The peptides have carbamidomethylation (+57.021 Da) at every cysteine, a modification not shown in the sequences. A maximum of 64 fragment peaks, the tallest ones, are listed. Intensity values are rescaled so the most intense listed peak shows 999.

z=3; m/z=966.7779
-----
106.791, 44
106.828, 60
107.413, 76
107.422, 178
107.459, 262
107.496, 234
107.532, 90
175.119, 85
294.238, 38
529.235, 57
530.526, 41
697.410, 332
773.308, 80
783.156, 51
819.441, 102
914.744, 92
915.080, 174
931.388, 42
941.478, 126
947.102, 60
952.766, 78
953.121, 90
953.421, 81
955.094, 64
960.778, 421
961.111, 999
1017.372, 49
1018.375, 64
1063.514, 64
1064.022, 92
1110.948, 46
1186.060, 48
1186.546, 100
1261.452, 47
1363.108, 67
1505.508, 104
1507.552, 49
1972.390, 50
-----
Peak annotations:
175.119 → y1
529.235 → b4
697.410 → y12^2+
773.308 → b6
819.441 → y14^2+
914.744 → y23^3+
915.080 → y23^3+ iso1
941.478 → y16^2+
960.778 → parent-H2O^3+
961.111 → parent-NH3^3+
1017.372 → b8
1063.514 → y18^2+
1064.022 → y18^2+ iso1
1261.452 → b10
1363.108 → y23-NH3^2+
1505.508 → b12
Sequence: REQDEDEDEDEDKPRPSRPSQGKR
Chance of being right: 90%
Mods: none
Elemental formula: C114H184N40O49
Theoretical neutral mass: 2897.3136 Da
Bonds covered: 7 of 23
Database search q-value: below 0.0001
Measured neutral mass: 2897.312 Da
Residues the ladder does not order: E2-D4, E5-D6, E7-D8, E9-D10, E11-D12, K13-K23

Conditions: Conditions of this sample: material: tempeh; extract: SDS lysate, S-Trap tryptic peptides. Protease for the digest: trypsin. Fragmentation by HCD; spectra measured on Orbitrap Exploris 480.